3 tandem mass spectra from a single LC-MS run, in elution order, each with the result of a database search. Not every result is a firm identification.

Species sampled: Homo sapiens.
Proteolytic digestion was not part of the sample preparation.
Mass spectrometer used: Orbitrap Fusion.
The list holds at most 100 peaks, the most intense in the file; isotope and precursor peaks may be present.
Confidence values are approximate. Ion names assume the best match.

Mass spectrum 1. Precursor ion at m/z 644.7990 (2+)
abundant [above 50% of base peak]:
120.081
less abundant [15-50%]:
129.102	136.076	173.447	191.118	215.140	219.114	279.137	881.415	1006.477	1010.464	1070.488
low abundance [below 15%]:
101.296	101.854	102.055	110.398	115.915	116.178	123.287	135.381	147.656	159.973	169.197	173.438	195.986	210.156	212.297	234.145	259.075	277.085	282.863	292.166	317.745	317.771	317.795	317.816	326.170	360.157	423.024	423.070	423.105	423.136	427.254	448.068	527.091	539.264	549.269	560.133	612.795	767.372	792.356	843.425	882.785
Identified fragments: 120.081 is imm(F), 191.118 is a2+, 136.076 is imm(Y), 881.415 is b7+, 1010.464 is b8+, 219.114 is b2+, 279.137 is y2+, 215.140 is y2-CH4SO+, 1070.488 is y8+, 767.372 is b6+, 292.166 is internal YK, 843.425 is y7-CH4SO+, 612.795 is precursor-CH4SO++, 549.269 is internal YKQE, 259.075 is internal EM[Oxidation]-H2O, 277.085 is internal EM[Oxidation], 102.055 is imm(E)
Best candidate: FAYKQENEM[Oxidation]L
Reliability: 0.65

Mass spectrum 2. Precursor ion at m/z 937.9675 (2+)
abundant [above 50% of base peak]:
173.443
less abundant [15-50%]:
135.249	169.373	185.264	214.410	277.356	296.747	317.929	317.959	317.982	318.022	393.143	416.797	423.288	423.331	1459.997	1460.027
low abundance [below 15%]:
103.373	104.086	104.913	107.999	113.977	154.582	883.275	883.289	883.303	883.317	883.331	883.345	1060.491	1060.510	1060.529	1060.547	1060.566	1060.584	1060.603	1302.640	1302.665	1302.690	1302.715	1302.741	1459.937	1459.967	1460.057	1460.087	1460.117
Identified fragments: none
Best candidate: no reliable match

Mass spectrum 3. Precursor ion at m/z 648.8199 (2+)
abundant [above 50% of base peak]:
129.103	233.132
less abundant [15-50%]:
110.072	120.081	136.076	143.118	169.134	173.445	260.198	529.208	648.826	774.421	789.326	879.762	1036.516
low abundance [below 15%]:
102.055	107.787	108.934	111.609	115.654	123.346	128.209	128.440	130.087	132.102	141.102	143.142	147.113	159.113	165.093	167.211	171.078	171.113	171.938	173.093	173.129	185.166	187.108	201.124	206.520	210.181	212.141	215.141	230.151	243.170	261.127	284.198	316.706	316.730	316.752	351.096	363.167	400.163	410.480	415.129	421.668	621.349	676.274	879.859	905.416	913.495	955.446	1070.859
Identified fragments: 233.132 is a2+, 529.208 is internal FDHE, 1036.516 is y8+, 120.081 is imm(F), 260.198 is y2+, 110.072 is imm(H), 774.421 is y6+, 789.326 is b6+, 261.127 is b2+, 102.055 is imm(E), 400.163 is internal FDH, 132.102 is y1+, 243.170 is y2-NH3+
Best candidate: M[Oxidation]IFDHEFTKL
Reliability: 0.75